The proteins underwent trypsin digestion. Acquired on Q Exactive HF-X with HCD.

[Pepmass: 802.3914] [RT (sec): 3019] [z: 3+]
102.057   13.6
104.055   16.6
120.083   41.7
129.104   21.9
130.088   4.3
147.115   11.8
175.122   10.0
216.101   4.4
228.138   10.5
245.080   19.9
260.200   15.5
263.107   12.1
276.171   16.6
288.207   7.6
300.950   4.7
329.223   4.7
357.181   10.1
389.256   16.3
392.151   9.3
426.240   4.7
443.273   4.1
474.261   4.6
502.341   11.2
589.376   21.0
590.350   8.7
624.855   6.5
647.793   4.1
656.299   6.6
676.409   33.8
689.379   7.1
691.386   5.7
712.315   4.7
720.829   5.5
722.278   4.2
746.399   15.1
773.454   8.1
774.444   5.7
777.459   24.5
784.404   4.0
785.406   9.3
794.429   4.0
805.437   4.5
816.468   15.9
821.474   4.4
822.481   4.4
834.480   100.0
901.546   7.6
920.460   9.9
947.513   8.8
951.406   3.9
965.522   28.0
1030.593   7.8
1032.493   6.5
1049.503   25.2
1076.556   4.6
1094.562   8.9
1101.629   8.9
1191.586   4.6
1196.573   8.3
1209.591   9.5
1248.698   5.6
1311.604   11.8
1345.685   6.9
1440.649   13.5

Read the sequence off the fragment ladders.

Given a precursor m/z of 802.3914 and a charge of 3+, the neutral mass equals 2404.152 Da.

The y-ion series, read from the C-terminus, with a start of 19.018 (water plus a proton):
y1 175.122: +156.104 = R
y2 276.171: +101.049 = T
y3 389.256: +113.085 = L/I
y4 502.341: +113.085 = L/I
y5 589.376: +87.035 = S
y6 676.409: +87.033 = S
y7 777.459: +101.050 = T
y8 834.480: +57.021 = G
y9 965.522: +131.042 = M
y10 1094.562: +129.040 = E
y11 1209.591: +115.029 = D
Intact peptide (MH+) less the final y ion: 1195.57 = a stretch of undetermined residues

The b ladder begins at 1.007 (a proton) and is read from the N-terminus:
b(n) 329.223: +328.216 = a stretch of undetermined residues
b(n) 443.273: +114.050 = N
b(n) 691.386: +248.113 = maybe F + T; order not shown
b(n) 805.437: +114.051 = N
b(n) 920.460: +115.023 = D
b(n) 1049.503: +129.043 = E
b(n) 1196.573: +147.070 = F
b(n) 1311.604: +115.031 = D
b(n) 1440.649: +129.045 = E

Combined: [328.216 Da]N[248.113 Da]NDEFDEMGTSSLLTR. These steps give only the mass of each gap. L is written for L/I.

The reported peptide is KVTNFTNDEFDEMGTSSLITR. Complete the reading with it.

328.216 = KVT (calculated 328.211)
248.113 = FT (calculated 248.116)
Peptide mass: 2404.122 Da (calculated).

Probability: 0.99
Peak assignments: imm E (102.057); imm M (104.055); imm F (120.083); y1 (175.122); internal TN (216.101); internal DE (245.080); internal FD (263.107); y2 (276.171); b3 (329.223); y3 (389.256); internal DEF (392.151); b4-NH3 (426.240); b4 (443.273); y9-H2O^2 (474.261); y4 (502.341); y5 (589.376); b11-NH3^2 (647.793); b11^2 (656.299); y6 (676.409); b6 (691.386); b12-NH3^2 (712.315); b12^2 (720.829); y7 (777.459); b7 (805.437); y8-H2O (816.468); y8 (834.480); b8 (920.460); y9-H2O (947.513); y9 (965.522); b9 (1049.503); y10-H2O (1076.556); y10 (1094.562); y11-H2O (1191.586); b10 (1196.573); y11 (1209.591); b11 (1311.604); b12 (1440.649)